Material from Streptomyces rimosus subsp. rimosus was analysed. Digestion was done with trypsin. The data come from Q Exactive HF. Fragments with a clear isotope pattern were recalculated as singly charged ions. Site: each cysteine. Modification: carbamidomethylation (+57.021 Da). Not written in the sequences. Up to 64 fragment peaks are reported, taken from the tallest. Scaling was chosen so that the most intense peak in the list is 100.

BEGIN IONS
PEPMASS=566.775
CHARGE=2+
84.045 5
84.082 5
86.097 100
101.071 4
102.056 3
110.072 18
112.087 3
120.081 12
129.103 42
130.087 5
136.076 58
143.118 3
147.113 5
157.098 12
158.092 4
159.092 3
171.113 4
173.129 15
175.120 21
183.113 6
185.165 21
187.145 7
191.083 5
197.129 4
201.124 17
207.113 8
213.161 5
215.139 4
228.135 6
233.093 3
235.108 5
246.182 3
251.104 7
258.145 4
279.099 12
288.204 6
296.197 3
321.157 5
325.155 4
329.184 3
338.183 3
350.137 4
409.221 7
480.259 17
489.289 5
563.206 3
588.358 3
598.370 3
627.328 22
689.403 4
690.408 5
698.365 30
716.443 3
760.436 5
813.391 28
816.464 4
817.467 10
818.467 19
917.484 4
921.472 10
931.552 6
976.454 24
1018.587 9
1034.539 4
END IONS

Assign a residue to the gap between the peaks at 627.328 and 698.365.
Observed difference: 71.037. Matching residue: alanine (A). Residue mass: 71.037.

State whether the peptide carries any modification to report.
None.

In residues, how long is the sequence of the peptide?
Length: 10 residues.

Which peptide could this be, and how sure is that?
GVYDAFAAYR - 0.99

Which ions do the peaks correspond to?
175.120 → y1+
338.183 → y2+
409.221 → y3+
480.259 → y4+
627.328 → y5+
698.365 → y6+
813.391 → y7+
976.454 → y8+
157.098 → b2+
158.092 → y1-NH3+
321.157 → y2-NH3+
129.103 → a2+
207.113 → int(AY-CO)
235.108 → int(AY)
251.104 → int(YD-CO)
279.099 → int(YD)
350.137 → int(YDA)
112.087 → immonium R-NH3
120.081 → immonium F
136.076 → immonium Y